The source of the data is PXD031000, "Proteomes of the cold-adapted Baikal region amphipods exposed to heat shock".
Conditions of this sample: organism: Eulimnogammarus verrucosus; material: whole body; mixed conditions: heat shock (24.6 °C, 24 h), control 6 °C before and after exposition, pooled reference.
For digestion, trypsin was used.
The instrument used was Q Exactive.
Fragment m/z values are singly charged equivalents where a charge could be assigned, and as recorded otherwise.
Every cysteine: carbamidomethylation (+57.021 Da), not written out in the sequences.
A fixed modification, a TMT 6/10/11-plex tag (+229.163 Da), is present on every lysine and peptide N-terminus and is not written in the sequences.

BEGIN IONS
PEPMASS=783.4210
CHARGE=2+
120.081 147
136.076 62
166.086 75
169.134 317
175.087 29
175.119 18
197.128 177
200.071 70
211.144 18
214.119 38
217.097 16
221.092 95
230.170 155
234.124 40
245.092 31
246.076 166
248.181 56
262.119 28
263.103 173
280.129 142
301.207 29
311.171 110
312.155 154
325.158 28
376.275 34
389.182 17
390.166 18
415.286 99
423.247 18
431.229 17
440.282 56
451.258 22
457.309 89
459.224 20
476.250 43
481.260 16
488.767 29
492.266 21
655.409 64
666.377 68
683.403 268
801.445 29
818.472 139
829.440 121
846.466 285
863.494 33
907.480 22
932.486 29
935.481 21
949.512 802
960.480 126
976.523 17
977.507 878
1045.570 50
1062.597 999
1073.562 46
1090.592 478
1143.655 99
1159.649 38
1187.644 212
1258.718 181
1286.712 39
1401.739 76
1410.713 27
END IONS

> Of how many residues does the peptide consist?
11 residues.

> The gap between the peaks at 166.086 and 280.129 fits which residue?
The spacing comes out at 114.043. That corresponds to asparagine (N), residue mass 114.043.

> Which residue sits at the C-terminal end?
F, phenylalanine.

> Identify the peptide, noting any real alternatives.
- ARPEFM[+15.9949]LPVNF (95%)

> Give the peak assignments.
120.081  imm. F
166.086  y1
230.170  tag ion
262.119  y2-18
263.103  y2-17
280.129  y2
301.207  b1
311.171  internal PVN
440.282  b2-17
457.309  b2
459.224  y4-17
476.250  y4
655.409  a4
666.377  b4-17
683.403  b4
949.512  a6
960.480  b6-17
977.507  b6
1062.597  a7
1073.562  b7-17
1090.592  b7
1159.649  a8
1187.644  b8
1258.718  a9
1286.712  b9